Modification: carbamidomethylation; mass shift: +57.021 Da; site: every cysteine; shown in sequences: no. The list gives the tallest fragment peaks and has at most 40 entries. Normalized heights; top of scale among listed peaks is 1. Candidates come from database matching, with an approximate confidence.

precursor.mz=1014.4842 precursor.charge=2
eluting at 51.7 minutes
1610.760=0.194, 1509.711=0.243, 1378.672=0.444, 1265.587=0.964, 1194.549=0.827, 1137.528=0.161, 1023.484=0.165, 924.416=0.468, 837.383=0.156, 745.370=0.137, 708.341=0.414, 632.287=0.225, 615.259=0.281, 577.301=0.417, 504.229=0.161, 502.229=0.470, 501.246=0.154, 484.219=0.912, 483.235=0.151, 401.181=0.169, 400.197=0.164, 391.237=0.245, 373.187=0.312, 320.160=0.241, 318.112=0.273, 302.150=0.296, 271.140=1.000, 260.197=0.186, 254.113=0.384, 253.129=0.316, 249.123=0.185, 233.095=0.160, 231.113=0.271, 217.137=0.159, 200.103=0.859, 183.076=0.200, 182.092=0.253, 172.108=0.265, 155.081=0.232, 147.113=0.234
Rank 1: QAAFTMIAGNVSEMGEMIK (prob. 99%)
Modified residues: none | Formula: C86H142N22O28S3 | Monoisotopic mass: 2026.9526 Da | Explained intensity: 83% | Backbone bonds with an ion: 16 of 18 | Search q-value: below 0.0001 | From protein: Cytochrome c (VSAL_II0462, B6ER86) | Protein positions: 39-57 | Precursor neutral mass: 2026.954 Da | Residues the ladder does not order: Q1-A2, G15-E16
Ions assigned: 147.113: y1 | 172.108: a2 | 182.092: b2-H2O | 183.076: b2-NH3 | 200.103: b2 | 231.113: internal-FT-H2O | 233.095: internal-TM | 249.123: internal-FT | 253.129: b3-H2O | 254.113: b3-NH3 | 260.197: y2 | 271.140: b3 | 302.150: internal-AFT-H2O | 318.112: internal-EMG | 320.160: internal-AFT | 391.237: y3 | 400.197: b4-H2O | 401.181: b4-NH3 | 501.246: b5-H2O | 502.229: b5-NH3 | 577.301: y5 | 632.287: b6-H2O | 708.341: y6 | 745.370: b7-H2O | 837.383: y7 | 924.416: y8 | 1023.484: y9 | 1137.528: y10 | 1194.549: y11 | 1265.587: y12 | 1378.672: y13 | 1509.711: y14 | 1610.760: y15

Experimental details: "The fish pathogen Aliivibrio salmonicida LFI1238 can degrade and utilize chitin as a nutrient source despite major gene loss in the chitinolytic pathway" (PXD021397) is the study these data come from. The sample was prepared from Aliivibrio salmonicida LFI1238. The proteins were cleaved with trypsin. Fragment spectra were generated by HCD and measured on Q Exactive.